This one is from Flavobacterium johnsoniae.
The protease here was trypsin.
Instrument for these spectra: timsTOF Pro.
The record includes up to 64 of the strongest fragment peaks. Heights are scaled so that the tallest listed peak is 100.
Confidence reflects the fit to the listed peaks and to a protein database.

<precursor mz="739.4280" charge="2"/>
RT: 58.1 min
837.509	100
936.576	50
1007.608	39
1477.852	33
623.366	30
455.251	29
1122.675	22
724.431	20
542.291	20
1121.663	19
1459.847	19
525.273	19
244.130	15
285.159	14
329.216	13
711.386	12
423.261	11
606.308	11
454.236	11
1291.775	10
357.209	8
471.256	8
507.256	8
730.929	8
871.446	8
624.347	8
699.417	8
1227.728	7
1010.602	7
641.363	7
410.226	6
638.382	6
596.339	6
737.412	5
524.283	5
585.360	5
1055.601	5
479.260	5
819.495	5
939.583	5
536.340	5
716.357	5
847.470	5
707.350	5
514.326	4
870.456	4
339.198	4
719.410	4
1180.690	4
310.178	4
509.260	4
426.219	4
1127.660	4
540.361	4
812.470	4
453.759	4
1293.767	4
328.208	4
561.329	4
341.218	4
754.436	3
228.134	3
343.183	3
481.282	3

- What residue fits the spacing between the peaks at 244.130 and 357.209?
  Gap 113.079: leucine or isoleucine (L/I), residue mass 113.084.

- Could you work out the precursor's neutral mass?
  The value is 1476.841 Da, the product of (m/z − 1.00728) and 2.

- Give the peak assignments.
  310.178 (y2+); 423.261 (y3+); 536.340 (y4+); 623.366 (y5+); 724.431 (y6+); 837.509 (y7+); 936.576 (y8+); 1007.608 (y9+); 1121.663 (y10+); 561.329 (y10++); 1291.775 (y12+); 244.130 (b3+); 357.209 (b4+); 471.256 (b5+); 542.291 (b6+); 641.363 (b7+); 754.436 (b8+); 1055.601 (b11+); 819.495 (y7-H2O+); 339.198 (b4-H2O+); 454.236 (b5-NH3+); 524.283 (b6-H2O+); 525.273 (b6-NH3+); 624.347 (b7-NH3+); 737.412 (b8-NH3+); 329.216 (a4+); 730.929 (prec-NH3++); 1477.852 (prec+); 228.134 (internal LN); 1122.675 (y10+ 13C)

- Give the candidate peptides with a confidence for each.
  1. SVGLNAVLTSLLYK [90%]

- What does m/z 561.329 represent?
  m/z 561.329, ion y10++, the last 10 residues (NAVLTSLLYK), charge 2+.